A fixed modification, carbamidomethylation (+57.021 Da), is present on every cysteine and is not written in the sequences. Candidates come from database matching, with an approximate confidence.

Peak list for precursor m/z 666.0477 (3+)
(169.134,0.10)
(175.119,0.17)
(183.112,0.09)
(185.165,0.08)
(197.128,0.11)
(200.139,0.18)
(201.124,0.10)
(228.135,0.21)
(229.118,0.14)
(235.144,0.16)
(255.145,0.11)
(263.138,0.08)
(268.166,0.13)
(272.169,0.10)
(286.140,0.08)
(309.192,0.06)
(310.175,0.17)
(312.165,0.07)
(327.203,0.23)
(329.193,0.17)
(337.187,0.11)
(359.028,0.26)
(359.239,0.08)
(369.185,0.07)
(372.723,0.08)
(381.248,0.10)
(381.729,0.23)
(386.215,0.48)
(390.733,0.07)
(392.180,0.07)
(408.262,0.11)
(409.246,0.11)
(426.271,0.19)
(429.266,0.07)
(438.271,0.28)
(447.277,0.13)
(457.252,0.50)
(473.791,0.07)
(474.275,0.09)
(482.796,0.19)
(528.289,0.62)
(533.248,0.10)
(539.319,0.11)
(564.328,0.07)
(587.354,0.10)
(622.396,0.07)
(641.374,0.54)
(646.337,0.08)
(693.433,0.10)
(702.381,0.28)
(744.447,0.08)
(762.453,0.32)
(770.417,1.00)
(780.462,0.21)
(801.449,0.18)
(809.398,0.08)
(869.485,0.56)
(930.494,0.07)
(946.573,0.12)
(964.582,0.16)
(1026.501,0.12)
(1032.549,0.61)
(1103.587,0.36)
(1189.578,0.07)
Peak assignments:
y8: 770.42
y6: 528.29
y10: 1032.55
y9: 869.49
y7: 641.37
y5: 457.25
y4: 386.22
y11: 1103.59
b8-H2O: 762.45
b3: 327.20
b2: 228.14
b8: 780.46
b4: 426.27
a2: 200.14
y3: 329.19
y1: 175.12
b3-NH3: 310.18
b10: 964.58
internal-YV-CO: 235.14
internal-VE: 229.12
internal-PVA: 268.17
b10-H2O: 946.57
internal-PVASLA: 539.32
b4-NH3: 409.25
internal-VP: 197.13
y2-NH3: 255.15
b4-H2O: 408.26
internal-SL: 201.12
b7: 693.43
y2: 272.17
internal-VP-CO: 169.13
internal-SL-H2O: 183.11
internal-YV: 263.14
b6: 622.40
y3-NH3: 312.17
internal-YVE: 392.18
y4-NH3: 369.19
b3-H2O: 309.19
Candidate sequences:
1. QVVVPVASLAYVEIAAGGPR [0.99]
Molecular formula: C91H150N24O26
Calculated mass: 1995.1153 Da
Matched intensity: 73%
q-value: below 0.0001
Protein match: ATP-binding protein (Partial) (FRAAL6056, Q0RCZ4)
Location: 43-62
Organism: Frankia alni

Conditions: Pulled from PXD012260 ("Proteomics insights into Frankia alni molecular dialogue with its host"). The sample comes from Frankia alni ACN14a. Recorded for this sample: strain: ACN14a. Digestion was done with trypsin. Mass spectrometer used: Q Exactive.